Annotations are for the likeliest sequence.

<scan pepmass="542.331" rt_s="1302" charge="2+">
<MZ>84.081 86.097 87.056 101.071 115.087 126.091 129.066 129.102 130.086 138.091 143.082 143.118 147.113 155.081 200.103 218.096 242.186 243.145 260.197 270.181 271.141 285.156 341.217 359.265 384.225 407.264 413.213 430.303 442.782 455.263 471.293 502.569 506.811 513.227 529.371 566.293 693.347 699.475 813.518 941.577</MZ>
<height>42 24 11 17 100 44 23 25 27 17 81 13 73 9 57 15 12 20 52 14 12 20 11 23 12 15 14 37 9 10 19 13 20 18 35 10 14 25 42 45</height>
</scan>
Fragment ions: 147.113 = y1+, 260.197 = y2+, 359.265 = y3+, 430.303 = y4+, 529.371 = y5+, 699.475 = y6+, 813.518 = y7+, 407.264 = y7++, 442.782 = y8++, 941.577 = y9+, 471.293 = y9++, 506.811 = y10++, 143.082 = b2+, 200.103 = b3+, 271.141 = b4+, 129.102 = y1-H2O+, 130.086 = y1-NH3+, 242.186 = y2-H2O+, 115.087 = a2+, 243.145 = a4+, 101.071 = AG-CO internal, 129.066 = AG internal, 270.181 = K(+42.01)V internal, 285.156 = NK(+42.01) internal, 341.217 = K(+42.01)VA internal, 384.225 = NK(+42.01)V internal, 413.213 = GANK(+42.01) internal, 455.263 = ANK(+42.01)V internal, 84.081 = K-NH3 immonium, 86.097 = L/I immonium, 87.056 = N immonium, 126.091 = K(ac)-NH3 immonium, 143.118 = K(ac) immonium
Candidate: AAGANK(+42.01)VAVIK
Posterior probability: 90%
Other candidates: nothing close
Formula: C48H86N14O14
Calculated mass: 1082.6448 Da
Explained intensity: 91%
Bonds covered: 10 of 10
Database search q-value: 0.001
Observed mass: 1082.647 Da
Order not fixed by the main ion series: none

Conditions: The sample: method: data-dependent acquisition. Proteolytic enzyme: trypsin. Fragmentation used: HCD.